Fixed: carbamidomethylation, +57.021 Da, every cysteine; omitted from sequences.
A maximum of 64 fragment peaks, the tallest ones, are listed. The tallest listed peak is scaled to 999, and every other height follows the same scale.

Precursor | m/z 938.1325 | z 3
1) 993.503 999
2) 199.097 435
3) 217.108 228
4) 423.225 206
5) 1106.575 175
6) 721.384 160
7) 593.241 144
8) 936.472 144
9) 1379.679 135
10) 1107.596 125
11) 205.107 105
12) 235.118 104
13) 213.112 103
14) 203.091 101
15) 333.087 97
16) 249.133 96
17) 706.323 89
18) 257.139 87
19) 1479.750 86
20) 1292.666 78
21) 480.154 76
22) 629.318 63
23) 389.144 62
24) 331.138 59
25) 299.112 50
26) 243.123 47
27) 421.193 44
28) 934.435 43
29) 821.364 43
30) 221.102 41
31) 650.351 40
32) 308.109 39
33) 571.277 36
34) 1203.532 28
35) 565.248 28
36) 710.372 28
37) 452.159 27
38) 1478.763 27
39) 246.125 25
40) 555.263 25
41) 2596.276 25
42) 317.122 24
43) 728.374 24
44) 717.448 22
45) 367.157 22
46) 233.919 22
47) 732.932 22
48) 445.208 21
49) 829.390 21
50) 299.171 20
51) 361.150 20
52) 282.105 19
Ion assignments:
423.23  y3 +FEK
650.35  y5 +NI
721.38  y6 +A
936.47  y8 +SQ
993.50  y9 +G
1106.58  y10 +I
1292.67  y11 +W
1379.68  y12 +S
1478.76  y13 +V
333.09  b3 +GDC
480.15  b4 +F
593.24  b5 +I
706.32  b6 +L
934.44  b8 +DL
1203.53  b11-18
452.16  a4
565.25  a5
299.17  int. ANI
308.11  int. CF
421.19  int. CFI
Proposed peptide: GDCFILDLGETIVSWIGSQANIFEK - very strong, 99%
Mods: only the fixed ones
Monoisotopic mass: 2811.3789 Da
Matched intensity: 54%
Bonds covered: 14 of 24
Protein: Macrophage-capping protein (capgb, A0A8M9PW43)
Taxon: Danio rerio
Observed mass: 2811.376 Da
Residues the ladder does not order: G1-C3, D7-L8, G9-I12, S18-Q19, N21-I22, F23-K25

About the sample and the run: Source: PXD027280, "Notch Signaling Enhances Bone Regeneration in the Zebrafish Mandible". Origin (species): Danio rerio. Conditions of this sample: material: regenerating mandible tissue. The digest was prepared with trypsin. Instrument used: Q Exactive HF. Fragment peaks have been charge-reduced to 1+ wherever their charge could be determined.